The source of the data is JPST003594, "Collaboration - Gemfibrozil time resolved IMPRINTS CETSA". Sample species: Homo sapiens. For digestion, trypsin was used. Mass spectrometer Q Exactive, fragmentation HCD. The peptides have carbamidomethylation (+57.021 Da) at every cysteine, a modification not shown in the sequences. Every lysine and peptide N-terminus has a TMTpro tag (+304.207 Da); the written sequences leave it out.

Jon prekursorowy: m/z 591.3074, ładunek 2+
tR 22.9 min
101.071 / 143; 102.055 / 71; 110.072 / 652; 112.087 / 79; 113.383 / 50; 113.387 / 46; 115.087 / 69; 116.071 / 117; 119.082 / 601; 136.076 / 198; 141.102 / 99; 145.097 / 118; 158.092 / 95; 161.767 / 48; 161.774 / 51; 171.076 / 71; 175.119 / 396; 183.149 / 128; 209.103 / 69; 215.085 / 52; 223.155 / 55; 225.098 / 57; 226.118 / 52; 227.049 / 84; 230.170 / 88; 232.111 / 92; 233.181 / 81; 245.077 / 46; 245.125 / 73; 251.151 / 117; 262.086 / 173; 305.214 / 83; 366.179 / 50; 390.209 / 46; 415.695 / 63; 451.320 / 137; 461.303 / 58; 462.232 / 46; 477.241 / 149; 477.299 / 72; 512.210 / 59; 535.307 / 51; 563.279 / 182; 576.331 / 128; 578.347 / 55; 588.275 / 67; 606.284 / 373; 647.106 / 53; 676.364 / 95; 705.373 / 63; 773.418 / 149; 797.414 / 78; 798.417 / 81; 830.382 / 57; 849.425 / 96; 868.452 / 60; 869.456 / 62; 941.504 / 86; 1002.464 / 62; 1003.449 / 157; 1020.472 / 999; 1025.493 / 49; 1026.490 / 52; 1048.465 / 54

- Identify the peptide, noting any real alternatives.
  GVDESGASR - 99%

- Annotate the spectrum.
  175.12 [y1], 390.21 [y4], 477.24 [y5], 606.28 [y6], 461.30 [b2], 576.33 [b3], 705.37 [b4], 849.43 [b6], 158.09 [y1-17], 245.13 [y2-17], 588.28 [y6-18], 102.06 [immonium E], 112.09 [immonium R-17], 305.21 [whole tag]

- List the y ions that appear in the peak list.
  y1, y4, y5 and y6.

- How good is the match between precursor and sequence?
  Error -0.5 ppm vs. calculated m/z 591.3077.

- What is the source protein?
  Heat shock 70 kDa protein 14 (HSPA14, Q0VDF9), residues 403 to 411.

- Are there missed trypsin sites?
  Missed sites: 0.